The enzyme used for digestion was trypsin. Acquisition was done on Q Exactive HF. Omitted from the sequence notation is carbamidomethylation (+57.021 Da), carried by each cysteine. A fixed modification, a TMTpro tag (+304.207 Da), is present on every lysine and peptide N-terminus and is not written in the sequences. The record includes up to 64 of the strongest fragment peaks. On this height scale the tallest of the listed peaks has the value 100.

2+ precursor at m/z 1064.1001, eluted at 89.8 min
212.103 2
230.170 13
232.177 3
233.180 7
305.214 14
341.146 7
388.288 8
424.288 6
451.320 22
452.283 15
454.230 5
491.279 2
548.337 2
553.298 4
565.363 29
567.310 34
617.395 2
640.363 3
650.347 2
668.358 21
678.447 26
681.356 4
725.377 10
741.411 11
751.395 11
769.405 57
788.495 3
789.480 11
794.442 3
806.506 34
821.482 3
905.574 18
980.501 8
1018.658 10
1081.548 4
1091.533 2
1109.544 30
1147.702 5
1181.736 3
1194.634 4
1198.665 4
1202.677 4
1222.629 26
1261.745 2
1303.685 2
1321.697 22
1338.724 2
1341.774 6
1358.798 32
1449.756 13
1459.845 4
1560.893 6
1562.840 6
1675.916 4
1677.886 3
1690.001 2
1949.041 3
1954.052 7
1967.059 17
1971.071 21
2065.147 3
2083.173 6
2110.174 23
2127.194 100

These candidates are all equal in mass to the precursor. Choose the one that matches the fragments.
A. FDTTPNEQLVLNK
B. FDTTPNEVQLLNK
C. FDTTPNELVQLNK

Answer: C

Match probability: 0.99
Labelled peaks: 2127.19 [precursor], 769.41 [b4], 806.51 [y4], 567.31 [b2], 1358.80 [y9], 1109.54 [b7], 565.36 [y2], 1222.63 [b8], 678.45 [y3], 1321.70 [b9], 451.32 [y1], 668.36 [b3], 905.57 [y5], 452.28 [b1], 305.21 [tag ion], 1449.76 [b10], 751.40 [b4-H2O], 789.48 [y4-NH3], 741.41 [a4], 1018.66 [y6], 980.50 [b6], 341.15 [PNE internal], 1562.84 [b11], 1341.77 [y9-NH3], 424.29 [a1], 1560.89 [y11], 454.23 [PNEL internal], 1147.70 [y7], 681.36 [PNELVQ internal], 1459.85 [y10], 1081.55 [a7], 553.30 [PNELV internal], 1675.92 [y12], 1194.63 [a8], 640.36 [a3], 788.50 [y4-H2O], 1261.75 [y8], 212.10 [PN internal], 1091.53 [b7-H2O], 548.34 [y2-NH3], 1303.69 [b9-H2O], 650.35 [b3-H2O]